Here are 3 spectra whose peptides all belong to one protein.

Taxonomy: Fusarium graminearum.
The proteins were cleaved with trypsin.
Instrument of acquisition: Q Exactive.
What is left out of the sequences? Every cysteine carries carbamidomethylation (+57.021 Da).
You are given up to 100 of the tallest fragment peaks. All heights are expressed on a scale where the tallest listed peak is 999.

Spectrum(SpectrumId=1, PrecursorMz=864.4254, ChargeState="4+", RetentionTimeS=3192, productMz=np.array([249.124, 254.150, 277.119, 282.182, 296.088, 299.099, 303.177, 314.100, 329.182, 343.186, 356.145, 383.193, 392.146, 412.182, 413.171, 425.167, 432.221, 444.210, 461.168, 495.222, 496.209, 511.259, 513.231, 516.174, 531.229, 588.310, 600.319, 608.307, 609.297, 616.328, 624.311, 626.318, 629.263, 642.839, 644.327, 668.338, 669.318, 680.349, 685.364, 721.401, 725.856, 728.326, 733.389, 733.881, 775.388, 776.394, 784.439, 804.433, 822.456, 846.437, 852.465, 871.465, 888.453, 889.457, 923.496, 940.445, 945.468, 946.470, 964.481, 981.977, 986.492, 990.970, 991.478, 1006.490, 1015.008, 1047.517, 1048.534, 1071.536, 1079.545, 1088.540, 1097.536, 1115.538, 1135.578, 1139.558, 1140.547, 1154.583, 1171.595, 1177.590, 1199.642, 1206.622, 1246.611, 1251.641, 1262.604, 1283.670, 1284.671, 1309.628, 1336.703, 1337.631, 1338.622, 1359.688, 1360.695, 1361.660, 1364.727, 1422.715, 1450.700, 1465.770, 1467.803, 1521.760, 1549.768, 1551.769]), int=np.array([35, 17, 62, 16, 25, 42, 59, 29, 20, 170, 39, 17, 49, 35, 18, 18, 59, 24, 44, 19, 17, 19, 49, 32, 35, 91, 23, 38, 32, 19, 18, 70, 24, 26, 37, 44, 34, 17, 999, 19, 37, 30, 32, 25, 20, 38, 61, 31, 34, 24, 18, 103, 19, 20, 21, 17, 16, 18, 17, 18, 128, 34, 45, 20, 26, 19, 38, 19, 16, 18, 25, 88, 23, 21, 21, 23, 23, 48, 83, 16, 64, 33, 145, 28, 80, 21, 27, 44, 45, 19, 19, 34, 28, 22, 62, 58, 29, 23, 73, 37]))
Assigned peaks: 249.12 FE-CO internal, 254.15 VPG internal, 277.12 FE internal, 282.18 LPA internal, 303.18 y(3), 329.18 b(3), 343.19 y(7) 2+, 356.15 PEE internal, 383.19 PGVE internal, 392.15 FED internal, 432.22 y(4), 444.21 b(4), 513.23 b(5)-H2O, 516.17 PEEC internal, 588.31 y(6), 616.33 a(6), 626.32 b(12) 2+, 629.26 PEECL internal, 644.33 b(6), 668.34 y(7)-NH3, 685.36 y(7), 728.33 PEECLV internal, 733.39 b(14) 2+, 784.44 y(8), 846.44 b(16) 2+, 871.47 y(9), 981.98 b(18)-H2O 2+, 986.49 y(10), 990.97 b(18) 2+, 991.48 b(18) 2+ isotope, 1047.52 b(19) 2+, 1088.54 b(20)-NH3 2+, 1097.54 y(11)-H2O, 1115.54 y(11), 1154.58 b(11), 1251.64 b(12), 1262.60 y(12), 1361.66 y(13), 1364.73 b(13), 1465.77 b(14)
Ranked matches:
  TINDSLPAGERPITPEECLVFEDSVPGVEAGR: 0.99

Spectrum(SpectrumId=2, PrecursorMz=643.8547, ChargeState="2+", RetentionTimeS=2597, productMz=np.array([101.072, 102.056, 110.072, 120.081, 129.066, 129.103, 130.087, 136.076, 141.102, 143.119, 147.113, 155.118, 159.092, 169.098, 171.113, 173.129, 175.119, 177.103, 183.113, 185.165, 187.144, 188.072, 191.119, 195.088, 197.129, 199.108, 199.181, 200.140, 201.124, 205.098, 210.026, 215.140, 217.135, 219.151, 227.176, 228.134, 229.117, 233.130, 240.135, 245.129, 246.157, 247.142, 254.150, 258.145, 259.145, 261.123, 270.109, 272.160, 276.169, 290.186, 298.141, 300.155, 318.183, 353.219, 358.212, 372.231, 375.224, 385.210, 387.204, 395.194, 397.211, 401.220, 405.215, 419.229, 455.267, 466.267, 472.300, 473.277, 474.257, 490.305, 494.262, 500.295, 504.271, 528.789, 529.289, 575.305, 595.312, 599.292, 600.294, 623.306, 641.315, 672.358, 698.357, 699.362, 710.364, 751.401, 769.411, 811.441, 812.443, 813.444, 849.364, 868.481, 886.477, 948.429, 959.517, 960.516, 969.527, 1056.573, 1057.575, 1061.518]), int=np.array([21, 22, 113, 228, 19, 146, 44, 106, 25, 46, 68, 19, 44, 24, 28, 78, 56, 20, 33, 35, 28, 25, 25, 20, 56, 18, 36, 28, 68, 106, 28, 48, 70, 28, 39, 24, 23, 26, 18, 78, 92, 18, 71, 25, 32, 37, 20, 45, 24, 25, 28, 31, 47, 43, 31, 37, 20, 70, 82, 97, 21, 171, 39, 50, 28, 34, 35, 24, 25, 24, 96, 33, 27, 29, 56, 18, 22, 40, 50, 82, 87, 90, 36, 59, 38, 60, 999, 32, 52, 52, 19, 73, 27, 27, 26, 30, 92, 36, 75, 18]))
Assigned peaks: 102.06 imm. E, 120.08 imm. F, 129.10 y(1)-H2O, 130.09 y(1)-NH3, 147.11 y(1), 177.10 a(2), 205.10 b(2), 254.15 GIT-H2O internal, 258.15 y(2)-H2O, 272.16 GIT internal, 290.19 a(3), 298.14 PAE internal, 300.16 AEV internal, 318.18 b(3), 375.22 y(3), 385.21 y(7) 2+, 395.19 PPAE internal, 397.21 PAEV internal, 401.22 b(4)-H2O, 419.23 b(4), 494.26 PPAEV internal, 504.27 y(4), 575.31 y(5), 623.31 PPAEVE internal, 672.36 y(6), 751.40 y(7)-H2O, 769.41 y(7), 868.48 y(8), 969.53 y(9)
Ranked matches:
  FGITVPPAEVEK: 0.99

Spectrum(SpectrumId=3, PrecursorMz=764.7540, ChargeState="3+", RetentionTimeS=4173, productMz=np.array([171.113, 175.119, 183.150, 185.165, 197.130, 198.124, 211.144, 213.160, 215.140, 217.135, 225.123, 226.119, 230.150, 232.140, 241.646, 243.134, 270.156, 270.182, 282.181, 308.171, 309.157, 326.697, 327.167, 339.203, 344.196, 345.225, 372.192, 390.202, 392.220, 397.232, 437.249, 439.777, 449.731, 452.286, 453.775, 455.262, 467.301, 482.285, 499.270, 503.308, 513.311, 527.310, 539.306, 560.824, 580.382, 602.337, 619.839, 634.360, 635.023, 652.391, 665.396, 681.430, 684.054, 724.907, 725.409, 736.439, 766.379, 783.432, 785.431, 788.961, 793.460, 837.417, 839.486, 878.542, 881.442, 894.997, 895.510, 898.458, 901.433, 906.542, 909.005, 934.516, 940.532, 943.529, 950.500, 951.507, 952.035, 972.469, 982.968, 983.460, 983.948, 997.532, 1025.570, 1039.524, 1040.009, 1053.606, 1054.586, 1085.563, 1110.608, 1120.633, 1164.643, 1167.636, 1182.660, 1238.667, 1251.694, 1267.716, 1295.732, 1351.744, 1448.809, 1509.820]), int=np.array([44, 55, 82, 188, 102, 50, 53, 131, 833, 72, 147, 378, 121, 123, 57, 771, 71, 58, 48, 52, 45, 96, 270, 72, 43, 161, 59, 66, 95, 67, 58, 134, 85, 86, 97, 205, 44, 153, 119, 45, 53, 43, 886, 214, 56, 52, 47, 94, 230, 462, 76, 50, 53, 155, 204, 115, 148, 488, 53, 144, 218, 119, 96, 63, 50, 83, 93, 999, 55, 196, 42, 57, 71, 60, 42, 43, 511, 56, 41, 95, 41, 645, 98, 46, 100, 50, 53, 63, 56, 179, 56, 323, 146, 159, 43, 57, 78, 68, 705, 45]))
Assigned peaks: 171.11 GI internal, 175.12 y(1), 183.15 PL-CO internal, 185.17 IV-CO internal, 198.12 PQ-CO internal, 211.14 PL internal, 213.16 IV internal, 215.14 a(2), 225.12 b(2)-H2O, 226.12 PQ internal, 230.15 TK internal, 232.14 y(2), 241.65 y(4) 2+, 243.13 b(2), 270.16 y(5) 2+, 270.18 GIV internal, 282.18 PLA internal, 308.17 LGH internal, 309.16 PQT-H2O internal, 326.70 y(6) 2+, 327.17 PQT internal, 339.20 PLAG internal, 345.23 y(3), 372.19 b(3)-H2O, 390.20 b(3), 392.22 y(7) 2+, 449.73 y(8) 2+, 452.29 PLAGI internal, 455.26 PQTK internal, 482.29 y(4), 499.27 y(9) 2+, 539.31 y(5), 619.84 y(12) 2+, 635.02 y(18) 3+, 652.39 y(6), 665.40 PQTKPL internal, 684.05 y(19) 3+, 724.91 y(14) 2+, 725.41 y(14) 2+ isotope, 783.43 y(7), 788.96 y(15) 2+, 839.49 y(16) 2+, 881.44 y(8)-NH3, 895.00 y(17)-NH3 2+, 898.46 y(8), 943.53 y(18)-NH3 2+, 952.04 y(18) 2+, 997.53 y(9), 1025.57 y(19) 2+, 1054.59 b(9), 1110.61 y(10), 1164.64 b(11)-H2O, 1167.64 y(11), 1182.66 b(11), 1238.67 y(12), 1295.73 b(12), 1351.74 y(13), 1448.81 y(14), 1509.82 b(14)
Ranked matches:
  ELFPQTKPLAGIVDMLGHLGR: 0.99

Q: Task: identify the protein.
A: GS1 protein (FUG_LOCUS416579, A0A2H3GUV8, Gibberella zeae).

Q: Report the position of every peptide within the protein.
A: ELFPQTKPLAGIVDMLGHLGR (87-107), TINDSLPAGERPITPEECLVFEDSVPGVEAGR (187-218), FGITVPPAEVEK (281-292).

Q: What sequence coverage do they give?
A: The peptides cover 65 of the 307 residues, i.e. 21%.